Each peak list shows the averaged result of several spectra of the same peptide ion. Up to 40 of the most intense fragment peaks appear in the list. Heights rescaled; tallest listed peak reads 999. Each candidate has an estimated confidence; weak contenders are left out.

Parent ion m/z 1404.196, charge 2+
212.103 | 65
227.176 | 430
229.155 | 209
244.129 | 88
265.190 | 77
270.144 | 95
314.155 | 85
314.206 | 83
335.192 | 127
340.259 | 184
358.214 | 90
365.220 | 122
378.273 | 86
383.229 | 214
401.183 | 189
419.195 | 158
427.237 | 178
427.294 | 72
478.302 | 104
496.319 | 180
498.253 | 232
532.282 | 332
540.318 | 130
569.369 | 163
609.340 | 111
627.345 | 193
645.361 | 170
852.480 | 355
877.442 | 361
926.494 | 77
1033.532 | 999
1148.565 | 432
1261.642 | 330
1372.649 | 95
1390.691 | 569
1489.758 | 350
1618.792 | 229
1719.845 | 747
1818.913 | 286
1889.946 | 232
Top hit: ILLSSM(+15.99)PGCAVTEVEIDGVLHEYSTK
ID confidence: low, 50%
Close rivals: ILLSSMP(+15.99)GCAVTEVEIDGVLHEYSTK (low, 45%)
The doubt is over which residue is modified.
From protein: DNA-directed RNA polymerase subunit alpha (rpoA, P0A7Z4)
Explained peaks (first sequence): 227.176 (b2), 314.206 (LLS internal), 335.192 (y3), 340.259 (b3), 427.294 (b4), 496.319 (b5-H2O), 498.253 (y4), 877.442 (y7), 1033.532 (y9), 1148.565 (y10), 1261.642 (y11), 1390.691 (y12), 1489.758 (y13), 1618.792 (y14), 1719.845 (y15), 1818.913 (y16), 1889.946 (y17)

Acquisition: Species: Escherichia coli. Fragmentation type: HCD.